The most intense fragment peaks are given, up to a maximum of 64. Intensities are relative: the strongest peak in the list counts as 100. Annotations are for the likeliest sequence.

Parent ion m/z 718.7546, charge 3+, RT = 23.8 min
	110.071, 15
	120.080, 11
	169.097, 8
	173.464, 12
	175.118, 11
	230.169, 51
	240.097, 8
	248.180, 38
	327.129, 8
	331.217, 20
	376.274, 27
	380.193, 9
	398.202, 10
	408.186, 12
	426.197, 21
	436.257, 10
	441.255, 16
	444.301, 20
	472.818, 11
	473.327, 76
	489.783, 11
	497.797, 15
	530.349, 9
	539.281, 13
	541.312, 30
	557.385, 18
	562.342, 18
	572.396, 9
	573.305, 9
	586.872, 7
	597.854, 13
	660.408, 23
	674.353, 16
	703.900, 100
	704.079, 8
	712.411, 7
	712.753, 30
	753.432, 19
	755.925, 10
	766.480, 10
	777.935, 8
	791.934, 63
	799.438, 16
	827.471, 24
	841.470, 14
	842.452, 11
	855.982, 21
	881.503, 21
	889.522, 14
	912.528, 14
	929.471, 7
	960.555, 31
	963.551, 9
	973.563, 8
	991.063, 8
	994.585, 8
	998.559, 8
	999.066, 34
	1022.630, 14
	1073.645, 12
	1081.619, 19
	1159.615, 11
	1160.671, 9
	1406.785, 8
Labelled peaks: 376.27 = y1 +K(tmt), 473.33 = y2 +P, 572.40 = y3 +V, 766.48 = y4 +H(cam), 881.50 = y5 +D, 441.26 = y5++, 994.59 = y6 +L, 497.80 = y6++, 1081.62 = y7 +S, 541.31 = y7++, 597.85 = y8++ +L, 712.41 = y11++ +TGA, 755.93 = y12++ +S, 799.44 = y13++ +S, 855.98 = y14++ +I, 912.53 = y15++ +I, 331.22 = b1 +(tmt)-T, 444.30 = b2 +I, 557.39 = b3 +I, 889.52 = b7, 960.56 = b8 +A, 1073.65 = b9 +L, 1160.67 = b10 +S, 791.93 = b13++ +LDH(cam), 841.47 = b14++ +V, 1406.79 = y11-NH3, 703.90 = y11-NH3++, 712.75 = precursor-H2O+++, 110.07 = immonium H, 230.17 = whole tag
Candidate peptides:
  (tmt)-TIISSTGALSLDH(cam)VPK(tmt)	very likely, 90%
Mods: a TMT 6/10/11-plex tag on the N-terminus, carbamidomethylation on H13 and a TMT 6/10/11-plex tag on K16; Chemical formula: C90[13C]8H166N22[15N]2O29; Calculated monoisotopic mass: 2153.2462 Da; Share of listed intensity explained: 62%; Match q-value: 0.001; Order taken from the database: T6-G7

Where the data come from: The sample under study is from Thermochaetoides thermophila. Experimental condition: strain: CGMCC 3.17990; material: mycelium; medium: CCM medium; time: 3 days growth; temperature: 30, 50 and 55 °C mixed in one TMT set; fraction: 16. Digestion of the proteins employed trypsin. Spectra from Q Exactive Plus, fragmentation method HCD.